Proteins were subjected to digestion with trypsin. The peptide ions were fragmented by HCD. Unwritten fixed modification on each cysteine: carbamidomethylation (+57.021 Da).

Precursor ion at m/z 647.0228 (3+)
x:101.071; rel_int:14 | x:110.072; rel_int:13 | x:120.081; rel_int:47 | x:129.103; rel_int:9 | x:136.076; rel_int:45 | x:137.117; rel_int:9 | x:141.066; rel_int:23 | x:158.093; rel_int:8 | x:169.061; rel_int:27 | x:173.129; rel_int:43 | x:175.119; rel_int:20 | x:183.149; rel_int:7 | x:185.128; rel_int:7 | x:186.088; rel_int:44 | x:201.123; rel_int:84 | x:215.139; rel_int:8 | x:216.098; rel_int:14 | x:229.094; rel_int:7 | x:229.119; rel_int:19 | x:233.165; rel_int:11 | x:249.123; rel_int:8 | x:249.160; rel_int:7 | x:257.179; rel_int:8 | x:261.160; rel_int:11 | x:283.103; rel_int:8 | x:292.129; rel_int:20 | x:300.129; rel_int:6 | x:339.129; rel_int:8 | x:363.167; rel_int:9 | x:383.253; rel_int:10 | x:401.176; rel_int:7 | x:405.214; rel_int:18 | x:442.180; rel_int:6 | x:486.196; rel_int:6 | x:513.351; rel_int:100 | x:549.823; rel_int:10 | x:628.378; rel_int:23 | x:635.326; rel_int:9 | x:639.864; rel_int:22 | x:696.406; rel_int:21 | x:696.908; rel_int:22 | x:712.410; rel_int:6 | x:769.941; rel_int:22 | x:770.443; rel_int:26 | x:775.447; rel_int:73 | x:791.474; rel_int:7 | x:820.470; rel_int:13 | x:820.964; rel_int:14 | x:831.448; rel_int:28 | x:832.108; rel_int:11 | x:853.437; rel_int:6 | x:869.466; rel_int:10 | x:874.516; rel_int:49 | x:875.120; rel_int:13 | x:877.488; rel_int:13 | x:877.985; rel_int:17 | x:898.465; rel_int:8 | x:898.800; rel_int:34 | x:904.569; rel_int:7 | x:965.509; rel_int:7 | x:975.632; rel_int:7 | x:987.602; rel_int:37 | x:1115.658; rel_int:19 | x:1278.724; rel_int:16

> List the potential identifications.
ANNTFLYQLVFDPIKR
How sure: 99%

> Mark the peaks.
513.351 → y4
775.447 → y6
874.516 → y7
120.081 → imm F
136.076 → imm Y
186.088 → b2
987.602 → y8
169.061 → b2-NH3
770.443 → y12(2+)+i
628.378 → y5
639.864 → y10(2+)
769.941 → y12(2+)
696.908 → y11(2+)+i
696.406 → y11(2+)
292.129 → internal YQ
175.119 → y1
1115.658 → y9
405.214 → internal LYQ
877.985 → y14(2+)+i
1278.724 → y10
216.098 → internal NT
101.071 → imm Q
820.470 → y13(2+)
877.488 → y14(2+)
233.165 → internal FL-CO
261.160 → internal FL
549.823 → y9-NH3(2+)
363.167 → internal NTF
158.093 → a2
257.179 → y4(2+)
249.123 → internal TF
283.103 → b3-NH3
229.094 → internal NN
401.176 → b4
300.129 → b3

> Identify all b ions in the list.
b2, b3 and b4.